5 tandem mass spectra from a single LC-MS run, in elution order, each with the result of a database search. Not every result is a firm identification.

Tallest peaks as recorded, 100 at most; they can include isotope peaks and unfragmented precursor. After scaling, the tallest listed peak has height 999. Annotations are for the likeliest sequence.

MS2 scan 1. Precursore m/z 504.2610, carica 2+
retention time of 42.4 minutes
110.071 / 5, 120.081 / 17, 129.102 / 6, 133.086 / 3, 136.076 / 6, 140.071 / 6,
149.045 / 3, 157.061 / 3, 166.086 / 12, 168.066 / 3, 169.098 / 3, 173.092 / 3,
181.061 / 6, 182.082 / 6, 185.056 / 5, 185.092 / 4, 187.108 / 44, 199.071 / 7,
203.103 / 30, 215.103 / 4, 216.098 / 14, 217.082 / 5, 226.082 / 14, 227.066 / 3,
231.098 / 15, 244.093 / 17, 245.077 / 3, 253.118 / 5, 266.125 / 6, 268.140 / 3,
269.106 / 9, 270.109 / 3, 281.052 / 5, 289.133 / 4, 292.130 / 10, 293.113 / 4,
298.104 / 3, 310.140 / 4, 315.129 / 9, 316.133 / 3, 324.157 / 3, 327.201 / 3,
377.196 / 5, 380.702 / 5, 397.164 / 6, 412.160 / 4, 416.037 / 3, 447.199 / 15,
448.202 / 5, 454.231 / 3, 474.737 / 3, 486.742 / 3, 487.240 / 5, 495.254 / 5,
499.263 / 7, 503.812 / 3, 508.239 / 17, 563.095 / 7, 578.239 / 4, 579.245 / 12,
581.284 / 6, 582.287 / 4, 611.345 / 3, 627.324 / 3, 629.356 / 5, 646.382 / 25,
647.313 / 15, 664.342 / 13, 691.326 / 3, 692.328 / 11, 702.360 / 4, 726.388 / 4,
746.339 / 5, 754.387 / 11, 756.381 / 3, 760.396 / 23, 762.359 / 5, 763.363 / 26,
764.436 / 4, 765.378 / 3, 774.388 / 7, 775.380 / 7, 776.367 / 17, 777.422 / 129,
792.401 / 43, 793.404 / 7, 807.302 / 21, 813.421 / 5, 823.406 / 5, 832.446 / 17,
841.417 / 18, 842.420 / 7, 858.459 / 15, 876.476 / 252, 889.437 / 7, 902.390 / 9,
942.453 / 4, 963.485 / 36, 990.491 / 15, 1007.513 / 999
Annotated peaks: 1007.513 -> precursor; 777.422 -> y6; 203.103 -> a2; 760.396 -> y6-NH3; 508.239 -> y4; 231.098 -> b2; 858.459 -> b7; 647.313 -> y5-NH3; 664.342 -> y5; 889.437 -> y7-NH3; 495.254 -> precursor-H2O^2; 380.702 -> y6-NH3^2; 377.196 -> y3; 289.133 -> y2-NH3; 702.360 -> b6; 324.157 -> y5-NH3^2
ID: TEIRMARM
ID confidence: 90%
Apparently also in the isolation window: NEAIMHQY/2 at m/z 503.23, with 182.082 -> y1; 244.093 -> b2; 310.140 -> y2; 315.129 -> b3; 447.199 -> y3; 578.239 -> y4; 691.326 -> y5; 762.359 -> y6

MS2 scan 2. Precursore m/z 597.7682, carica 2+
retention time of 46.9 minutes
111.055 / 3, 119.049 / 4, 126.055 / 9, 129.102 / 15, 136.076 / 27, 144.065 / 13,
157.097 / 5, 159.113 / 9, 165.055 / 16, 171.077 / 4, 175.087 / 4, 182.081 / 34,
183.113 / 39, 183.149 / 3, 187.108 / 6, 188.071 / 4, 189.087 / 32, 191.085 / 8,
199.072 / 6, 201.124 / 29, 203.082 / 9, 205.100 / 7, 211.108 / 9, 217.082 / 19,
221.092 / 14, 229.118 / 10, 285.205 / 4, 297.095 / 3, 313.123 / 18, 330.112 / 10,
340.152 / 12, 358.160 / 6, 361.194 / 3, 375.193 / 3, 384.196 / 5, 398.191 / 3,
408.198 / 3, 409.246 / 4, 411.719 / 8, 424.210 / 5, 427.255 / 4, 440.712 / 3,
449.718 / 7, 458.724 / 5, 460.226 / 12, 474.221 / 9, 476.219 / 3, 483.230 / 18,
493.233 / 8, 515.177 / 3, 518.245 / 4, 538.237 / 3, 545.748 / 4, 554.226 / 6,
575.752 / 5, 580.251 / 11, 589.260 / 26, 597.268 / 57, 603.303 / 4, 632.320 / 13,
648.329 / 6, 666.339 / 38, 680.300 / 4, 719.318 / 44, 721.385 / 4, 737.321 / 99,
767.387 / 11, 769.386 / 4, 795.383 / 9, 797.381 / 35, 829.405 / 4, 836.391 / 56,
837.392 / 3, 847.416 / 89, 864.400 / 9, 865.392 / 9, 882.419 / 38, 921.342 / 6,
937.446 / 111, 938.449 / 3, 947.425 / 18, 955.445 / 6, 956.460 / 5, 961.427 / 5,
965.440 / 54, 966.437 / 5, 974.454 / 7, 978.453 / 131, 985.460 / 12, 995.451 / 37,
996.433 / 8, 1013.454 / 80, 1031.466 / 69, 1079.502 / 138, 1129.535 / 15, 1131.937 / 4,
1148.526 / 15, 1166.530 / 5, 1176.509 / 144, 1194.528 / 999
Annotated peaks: 1194.528 -> precursor; 1079.502 -> y8; 978.453 -> y7; 847.416 -> y6; 1013.454 -> b8; 719.318 -> y5; 882.419 -> b7; 995.451 -> b8-H2O; 182.081 -> y1; 189.087 -> a2; 136.076 -> imm. Y; 589.260 -> precursor-NH3^2; 217.082 -> b2; 313.123 -> y2; 632.320 -> b5; 985.460 -> a8; 767.387 -> a6; 330.112 -> b3-H2O; 864.400 -> b7-H2O; 865.392 -> b7-NH3; 795.383 -> b6; 996.433 -> b8-NH3; 199.072 -> b2-H2O; 961.427 -> y7-NH3; 424.210 -> y6^2; 829.405 -> y6-H2O; 398.191 -> b6^2; 476.219 -> b4
ID: DTMKRYSMY
ID confidence: 99%

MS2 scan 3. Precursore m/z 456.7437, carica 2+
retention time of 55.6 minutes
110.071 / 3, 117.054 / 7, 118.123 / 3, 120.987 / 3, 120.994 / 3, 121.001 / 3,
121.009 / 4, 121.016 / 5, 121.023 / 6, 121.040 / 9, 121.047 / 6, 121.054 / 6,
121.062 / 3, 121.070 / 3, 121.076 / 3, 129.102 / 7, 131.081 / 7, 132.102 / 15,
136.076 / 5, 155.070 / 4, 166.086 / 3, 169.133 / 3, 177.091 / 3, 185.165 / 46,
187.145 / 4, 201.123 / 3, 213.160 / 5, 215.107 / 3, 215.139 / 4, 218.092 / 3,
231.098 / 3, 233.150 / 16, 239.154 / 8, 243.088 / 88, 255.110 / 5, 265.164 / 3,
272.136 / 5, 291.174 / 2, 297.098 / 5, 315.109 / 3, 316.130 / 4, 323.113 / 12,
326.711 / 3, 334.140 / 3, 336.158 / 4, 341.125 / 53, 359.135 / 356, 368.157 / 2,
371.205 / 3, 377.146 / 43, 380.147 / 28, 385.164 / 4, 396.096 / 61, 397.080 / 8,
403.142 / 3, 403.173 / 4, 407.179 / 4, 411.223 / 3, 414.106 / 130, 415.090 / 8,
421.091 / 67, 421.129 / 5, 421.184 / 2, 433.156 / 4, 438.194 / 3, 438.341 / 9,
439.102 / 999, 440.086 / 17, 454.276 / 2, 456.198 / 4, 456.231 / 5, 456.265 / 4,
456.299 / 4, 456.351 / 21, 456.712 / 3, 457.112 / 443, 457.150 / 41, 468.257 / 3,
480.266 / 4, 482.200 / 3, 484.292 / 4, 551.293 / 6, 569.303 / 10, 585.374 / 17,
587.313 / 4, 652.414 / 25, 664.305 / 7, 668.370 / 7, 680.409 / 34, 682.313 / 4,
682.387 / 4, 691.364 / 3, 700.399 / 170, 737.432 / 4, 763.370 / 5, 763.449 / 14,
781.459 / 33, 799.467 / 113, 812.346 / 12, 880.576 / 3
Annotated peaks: 132.102 -> y1; 664.305 -> b6-H2O; 213.160 -> y2-H2O; 763.370 -> b7-H2O; 682.387 -> y6; 682.313 -> b6; 482.200 -> b4; 231.098 -> b2; 110.071 -> imm. H; 368.157 -> b3
ID: TEHNLSVL
ID confidence: 60%
Next best: anything else 40%

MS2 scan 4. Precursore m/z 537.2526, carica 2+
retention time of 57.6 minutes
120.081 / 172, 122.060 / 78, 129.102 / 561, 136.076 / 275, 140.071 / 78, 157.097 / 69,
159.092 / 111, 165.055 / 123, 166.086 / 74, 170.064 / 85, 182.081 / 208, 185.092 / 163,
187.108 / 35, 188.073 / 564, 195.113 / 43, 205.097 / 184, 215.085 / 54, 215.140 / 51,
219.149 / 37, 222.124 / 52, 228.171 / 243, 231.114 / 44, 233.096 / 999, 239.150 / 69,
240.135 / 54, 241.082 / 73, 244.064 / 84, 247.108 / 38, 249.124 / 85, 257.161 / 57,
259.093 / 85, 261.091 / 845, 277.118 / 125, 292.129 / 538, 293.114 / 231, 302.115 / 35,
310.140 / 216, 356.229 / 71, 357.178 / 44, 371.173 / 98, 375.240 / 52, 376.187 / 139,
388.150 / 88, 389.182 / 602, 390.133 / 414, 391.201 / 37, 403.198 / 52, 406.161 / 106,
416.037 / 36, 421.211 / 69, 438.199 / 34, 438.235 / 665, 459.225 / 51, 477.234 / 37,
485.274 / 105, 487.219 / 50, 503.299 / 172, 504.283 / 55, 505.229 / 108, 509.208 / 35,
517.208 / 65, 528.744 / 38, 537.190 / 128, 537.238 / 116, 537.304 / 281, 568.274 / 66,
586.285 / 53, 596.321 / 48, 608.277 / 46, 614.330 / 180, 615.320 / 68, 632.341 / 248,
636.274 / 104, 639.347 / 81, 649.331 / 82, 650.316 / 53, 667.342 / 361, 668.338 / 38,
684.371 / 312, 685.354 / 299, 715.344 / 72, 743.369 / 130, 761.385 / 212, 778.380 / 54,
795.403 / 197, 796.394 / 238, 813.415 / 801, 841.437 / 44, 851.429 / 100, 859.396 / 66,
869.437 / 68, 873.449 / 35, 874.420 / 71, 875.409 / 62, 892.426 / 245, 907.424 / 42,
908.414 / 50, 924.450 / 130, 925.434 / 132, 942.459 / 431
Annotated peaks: 233.096 -> a2; 261.091 -> b2; 813.415 -> y6; 438.235 -> y3; 942.459 -> y7; 390.133 -> b3; 667.342 -> y5-NH3; 684.371 -> y5; 136.076 -> imm. Y; 892.426 -> b7; 228.171 -> int(VK); 796.394 -> y6-NH3; 293.114 -> y2-NH3; 310.140 -> y2; 182.081 -> y1; 795.403 -> y6-H2O; 120.081 -> imm. F; 503.299 -> int(FVKQ); 376.187 -> int(EFV); 925.434 -> y7-NH3; 924.450 -> y7-H2O; 277.118 -> int(EF); 505.229 -> int(EEFV); 406.161 -> int(EEF); 636.274 -> b5; 388.150 -> int(EEF-H2O); 259.093 -> int(EE); 249.124 -> int(EF-CO); 241.082 -> int(EE-H2O); 874.420 -> b7-H2O; 356.229 -> int(VKQ); 421.211 -> y3-NH3; 257.161 -> int(KQ); 504.283 -> int(EFVK); 375.240 -> int(FVK); 608.277 -> a5; 528.744 -> precursor-NH3^2; 438.199 -> b7-NH3^2
ID: MEEFVKQY
ID confidence: 99%
Apparently also in the isolation window: EAKQEVPSW/2 at m/z 537.27, with 205.097 -> y1; 292.129 -> y2; 389.182 -> y3; 586.285 -> b5; 685.354 -> b6; 869.437 -> b8; 873.449 -> y7

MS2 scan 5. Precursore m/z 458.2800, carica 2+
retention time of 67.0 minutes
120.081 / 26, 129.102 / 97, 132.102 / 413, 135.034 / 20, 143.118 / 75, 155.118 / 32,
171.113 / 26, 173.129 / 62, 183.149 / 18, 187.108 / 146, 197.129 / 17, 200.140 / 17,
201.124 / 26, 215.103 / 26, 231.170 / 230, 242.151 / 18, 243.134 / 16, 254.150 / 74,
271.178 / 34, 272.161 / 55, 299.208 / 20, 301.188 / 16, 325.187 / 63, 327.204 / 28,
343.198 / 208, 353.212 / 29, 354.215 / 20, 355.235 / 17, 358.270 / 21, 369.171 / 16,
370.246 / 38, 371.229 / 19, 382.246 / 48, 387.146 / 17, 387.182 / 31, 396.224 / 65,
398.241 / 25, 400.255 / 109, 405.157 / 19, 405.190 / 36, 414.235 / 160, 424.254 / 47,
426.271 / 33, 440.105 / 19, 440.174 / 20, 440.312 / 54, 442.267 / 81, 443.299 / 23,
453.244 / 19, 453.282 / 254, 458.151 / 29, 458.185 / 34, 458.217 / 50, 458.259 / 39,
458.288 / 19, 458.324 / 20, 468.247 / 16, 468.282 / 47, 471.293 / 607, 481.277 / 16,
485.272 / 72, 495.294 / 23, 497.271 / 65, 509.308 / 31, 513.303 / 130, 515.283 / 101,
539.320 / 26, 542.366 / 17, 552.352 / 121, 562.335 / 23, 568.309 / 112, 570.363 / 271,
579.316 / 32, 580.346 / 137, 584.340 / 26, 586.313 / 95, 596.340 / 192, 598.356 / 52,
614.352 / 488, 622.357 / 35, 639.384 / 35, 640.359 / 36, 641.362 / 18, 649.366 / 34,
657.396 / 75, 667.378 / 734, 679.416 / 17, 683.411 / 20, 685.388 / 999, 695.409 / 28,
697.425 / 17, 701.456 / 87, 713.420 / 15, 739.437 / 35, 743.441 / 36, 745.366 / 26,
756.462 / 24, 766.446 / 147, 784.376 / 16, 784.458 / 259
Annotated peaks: 685.388 -> b7; 667.378 -> b7-H2O; 614.352 -> b6; 132.102 -> y1; 784.458 -> b8; 231.170 -> y2; 343.198 -> b3; 596.340 -> b6-H2O; 414.235 -> b4; 766.446 -> b8-H2O; 187.108 -> a2; 400.255 -> int(VKAT); 515.283 -> b5; 701.456 -> y7; 143.118 -> int(VA-CO); 657.396 -> a7; 254.150 -> int(ATV-H2O); 497.271 -> b5-H2O; 396.224 -> b4-H2O; 325.187 -> b3-H2O; 173.129 -> int(TV-CO); 272.161 -> int(ATV); 215.103 -> b2; 171.113 -> int(VA); 201.124 -> int(TV); 756.462 -> a8; 299.208 -> int(VKA); 371.229 -> int(TVAV); 200.140 -> int(KA); 301.188 -> int(KAT)
ID: DVKATVAVL
ID confidence: 99%

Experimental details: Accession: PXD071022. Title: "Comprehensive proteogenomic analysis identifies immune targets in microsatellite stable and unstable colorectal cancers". Sample organism: Homo sapiens. The sample: material: primary tumor tissue (large intestine); clinical group: colorectal adenocarcinoma; extract: HLA class I peptides (W6/32 immunoprecipitation). Measurement was carried out with no protease digestion. Data were collected on Orbitrap Ascend.